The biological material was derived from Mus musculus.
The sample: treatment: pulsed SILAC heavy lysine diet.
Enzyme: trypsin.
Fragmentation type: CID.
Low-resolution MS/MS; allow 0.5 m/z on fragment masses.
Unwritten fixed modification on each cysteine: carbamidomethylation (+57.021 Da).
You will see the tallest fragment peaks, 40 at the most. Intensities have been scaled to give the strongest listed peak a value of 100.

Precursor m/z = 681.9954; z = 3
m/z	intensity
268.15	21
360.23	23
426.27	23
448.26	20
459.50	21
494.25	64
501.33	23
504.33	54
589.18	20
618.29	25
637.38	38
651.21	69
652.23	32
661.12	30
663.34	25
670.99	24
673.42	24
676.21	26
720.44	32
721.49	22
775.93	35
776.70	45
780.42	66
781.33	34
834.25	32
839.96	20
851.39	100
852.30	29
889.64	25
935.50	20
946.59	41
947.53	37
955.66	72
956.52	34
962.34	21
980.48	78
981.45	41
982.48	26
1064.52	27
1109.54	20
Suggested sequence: K[+6.0201]PFDPENTEEAEFHVDK[+6.0201]
Estimated probability: 0.99
Competing matches: -
PTMs: a heavy SILAC label on K1 and a heavy SILAC label on K17 | Calculated monoisotopic mass: 2042.9624 Da | Residues whose order the peaks leave open: P2-D4, P5-E6, N7-T8, H14-V15
Annotation:
mz,ion
268.15,y2
426.27,y7++
494.25,b4
504.33,y4
637.38,y16+++
651.21,y5
652.23,y5 M+1
676.21,precursor-H2O+++
720.44,b6
775.93,y13++
780.42,y6
781.33,y6 M+1
851.39,y7
852.30,y7 M+1
935.50,b8
946.59,b16++
955.66,y16++
980.48,y8
981.45,y8 M+1
1064.52,b9
1109.54,y9